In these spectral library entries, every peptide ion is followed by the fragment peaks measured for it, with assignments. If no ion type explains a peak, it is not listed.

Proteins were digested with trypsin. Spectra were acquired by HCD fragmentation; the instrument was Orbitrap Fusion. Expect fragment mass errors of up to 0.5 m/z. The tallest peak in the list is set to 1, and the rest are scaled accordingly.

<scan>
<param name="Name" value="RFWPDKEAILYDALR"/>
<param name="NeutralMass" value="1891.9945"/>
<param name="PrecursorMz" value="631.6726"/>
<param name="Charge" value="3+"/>
<mass>120.12 129.20 136.11 157.12 159.15 175.16 359.26 471.49 474.37 480.22 490.32 515.69 572.51 637.43 638.42 702.43 750.48 751.42 863.50 934.58 935.66</mass>
<rel>0.29 0.55 0.39 0.21 0.20 0.43 0.25 0.41 0.29 0.25 0.44 0.38 0.35 0.60 0.27 0.47 1.00 0.34 0.38 0.36 0.23</rel>
<ann>"F immonium" "a1" "Y immonium" "y1-H2O" "W immonium" "y1" "y3" "b7-H2O++" "y4" "b7++" "b3" "b8++" "b9++" "y5" "y5 isotope" "b5 or y12++" "y6" "y6 isotope" "y7" "y8" "y8 isotope"</ann>
</scan>
Est. probability: 99%

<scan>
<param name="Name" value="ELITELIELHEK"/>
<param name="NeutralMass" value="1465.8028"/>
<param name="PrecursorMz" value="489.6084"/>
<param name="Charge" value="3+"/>
<mass>129.13 147.15 215.18 225.13 243.12 276.16 356.27 384.66 413.27 414.27 439.37 441.37 457.34 471.35 506.02 526.35 527.33 556.54 586.30 612.98 637.34 655.43 656.39 768.44 769.43 881.52 882.54 1010.65 1111.60</mass>
<rel>0.18 0.12 1.00 0.16 0.30 0.18 0.12 0.12 0.55 0.10 0.13 0.26 0.25 0.13 0.18 0.34 0.15 0.64 0.10 0.20 0.17 0.94 0.32 0.85 0.33 0.77 0.49 0.21 0.16</rel>
<ann>"y1-H2O" "y1" "a2" "b2-H2O" "b2" "y2" "b3" "y6++" "y3" "y3 isotope" "b4-H2O" "y7++" "b4" "b8++" "y8++" "y4" "y4 isotope" "y9++" "b5" "y10++" "y5-H2O" "y5" "y5 isotope" "y6" "y6 isotope" "y7" "y7 isotope" "y8" "y9"</ann>
</scan>
Est. probability: 99%

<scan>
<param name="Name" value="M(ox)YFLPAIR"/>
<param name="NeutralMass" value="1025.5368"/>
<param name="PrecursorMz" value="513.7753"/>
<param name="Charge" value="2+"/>
<mass>136.12 175.13 283.16 311.15 342.21 438.32 439.32 456.35 457.28 458.18 459.21 569.39 570.37 716.52 717.52 879.58 880.58</mass>
<rel>0.22 0.24 0.63 0.27 0.07 0.07 0.14 1.00 0.25 0.41 0.11 0.50 0.18 0.96 0.39 0.24 0.16</rel>
<ann>"Y immonium" "y1" "a2" "b2" "y3-NH3" "y4-H2O" "y4-NH3" "y4" "y4 isotope" "b3" "b3 isotope" "y5" "y5 isotope" "y6" "y6 isotope" "y7" "y7 isotope"</ann>
</scan>
Est. probability: 99%

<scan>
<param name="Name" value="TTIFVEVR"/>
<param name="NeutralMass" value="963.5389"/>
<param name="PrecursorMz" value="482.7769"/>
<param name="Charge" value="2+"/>
<mass>120.16 157.13 175.14 185.10 203.14 257.12 274.27 298.23 403.34 502.34 503.29 649.39 650.42 762.48 763.49 863.56</mass>
<rel>0.18 0.13 0.46 0.18 0.27 0.04 0.22 0.14 0.12 0.33 0.10 1.00 0.36 0.60 0.30 0.05</rel>
<ann>"F immonium" "y1-H2O" "y1 or a2" "b2-H2O" "b2" "y2-NH3" "y2" "b3-H2O" "y3" "y4" "y4 isotope" "y5" "y5 isotope" "y6" "y6 isotope" "y7"</ann>
</scan>
Est. probability: 99%